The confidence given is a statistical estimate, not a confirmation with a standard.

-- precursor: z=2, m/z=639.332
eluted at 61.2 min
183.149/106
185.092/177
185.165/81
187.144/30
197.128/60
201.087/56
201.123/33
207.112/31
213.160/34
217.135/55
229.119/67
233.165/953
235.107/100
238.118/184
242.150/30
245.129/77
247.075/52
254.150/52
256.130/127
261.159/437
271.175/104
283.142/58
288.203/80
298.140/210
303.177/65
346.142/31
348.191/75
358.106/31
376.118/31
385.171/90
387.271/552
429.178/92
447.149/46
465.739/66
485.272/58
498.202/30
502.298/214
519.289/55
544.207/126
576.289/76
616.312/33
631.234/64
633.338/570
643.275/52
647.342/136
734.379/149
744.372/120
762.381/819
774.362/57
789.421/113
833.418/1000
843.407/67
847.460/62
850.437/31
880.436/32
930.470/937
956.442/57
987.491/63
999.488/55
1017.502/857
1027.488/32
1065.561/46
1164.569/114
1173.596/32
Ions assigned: 185.09 [internal-SP] | 185.17 [internal-VL-CO] | 201.09 [internal-AE] | 207.11 [internal-FS-CO] | 213.16 [internal-VL] | 233.17 [a2] | 235.11 [internal-FS] | 238.12 [internal-SPA-H2O] | 247.08 [internal-MD] | 256.13 [internal-SPA] | 261.16 [b2] | 271.18 [y2-NH3] | 288.20 [y2] | 298.14 [internal-PAE] | 346.14 [internal-MDV] | 348.19 [b3] | 358.11 [internal-EMD-H2O] | 376.12 [internal-EMD] | 385.17 [internal-SPAE] | 387.27 [y3] | 429.18 [internal-PAEM] | 465.74 [y8^2+] | 485.27 [y4-NH3] | 502.30 [y4] | 544.21 [internal-PAEMD] | 616.31 [y5-NH3] | 633.34 [y5] | 643.28 [internal-PAEMDV] | 744.37 [y6-H2O] | 762.38 [y6] | 833.42 [y7] | 930.47 [y8] | 999.49 [y9-H2O] | 1017.50 [y9] | 1164.57 [y10]
Interpretation: LFSPAEMDVLR
Match probability: 0.99
Modified residues: none; Chemical formula: C57H92N14O17S; Share of listed intensity explained: 83%; Cleavages seen: 9 of 10; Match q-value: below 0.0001; Protein: Uncharacterized protein (LMXM_32_1170, E9B3V1); Taxon: Leishmania mexicana

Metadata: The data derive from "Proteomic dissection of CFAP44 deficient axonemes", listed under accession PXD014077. The sample material stems from Leishmania mexicana MHOM/GT/2001/U1103. The sample: strain: MHOM/GT/2001/U1103 Cas9 T7; material: flagellar skeletons (axonemes) of promastigotes; genotype: parental (Cas9 T7); extract: detergent- and salt-insoluble flagellar skeleton fraction. The digestion used trypsin. Data were collected with HCD fragmentation on Q Exactive.